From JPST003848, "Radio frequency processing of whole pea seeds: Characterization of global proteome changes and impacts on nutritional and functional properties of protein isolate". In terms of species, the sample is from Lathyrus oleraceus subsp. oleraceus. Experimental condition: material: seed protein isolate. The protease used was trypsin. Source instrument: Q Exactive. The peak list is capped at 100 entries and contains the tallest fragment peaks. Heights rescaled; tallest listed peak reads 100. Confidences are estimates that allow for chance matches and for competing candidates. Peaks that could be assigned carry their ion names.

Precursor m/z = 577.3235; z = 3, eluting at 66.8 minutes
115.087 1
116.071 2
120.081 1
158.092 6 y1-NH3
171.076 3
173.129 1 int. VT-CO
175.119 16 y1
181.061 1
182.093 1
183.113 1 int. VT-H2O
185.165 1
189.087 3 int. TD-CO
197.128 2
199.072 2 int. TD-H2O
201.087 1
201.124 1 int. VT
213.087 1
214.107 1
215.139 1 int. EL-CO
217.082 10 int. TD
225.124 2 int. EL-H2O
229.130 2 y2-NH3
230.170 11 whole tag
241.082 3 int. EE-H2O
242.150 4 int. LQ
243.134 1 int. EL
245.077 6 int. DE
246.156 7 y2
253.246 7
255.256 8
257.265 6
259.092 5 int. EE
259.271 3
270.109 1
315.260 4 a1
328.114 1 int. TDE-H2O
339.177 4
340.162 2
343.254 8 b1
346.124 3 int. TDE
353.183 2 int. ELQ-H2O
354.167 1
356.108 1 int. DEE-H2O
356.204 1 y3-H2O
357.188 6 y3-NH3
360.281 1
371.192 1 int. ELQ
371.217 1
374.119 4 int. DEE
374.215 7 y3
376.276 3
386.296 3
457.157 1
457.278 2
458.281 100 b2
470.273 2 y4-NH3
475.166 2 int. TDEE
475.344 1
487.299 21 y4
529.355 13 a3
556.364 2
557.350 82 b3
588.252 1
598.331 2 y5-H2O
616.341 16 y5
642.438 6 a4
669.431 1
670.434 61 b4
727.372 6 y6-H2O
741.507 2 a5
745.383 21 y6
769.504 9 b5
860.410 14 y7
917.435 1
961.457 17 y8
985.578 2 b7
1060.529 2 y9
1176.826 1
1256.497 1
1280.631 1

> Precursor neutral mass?
Computed: 1728.949 Da. Method: (m/z − 1.00728) × 3.

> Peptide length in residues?
Number of residues: 13.

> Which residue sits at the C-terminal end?
It is arginine (R).

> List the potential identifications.
* [TMT6plex]-IDVLVTDEELQAR, probability 99%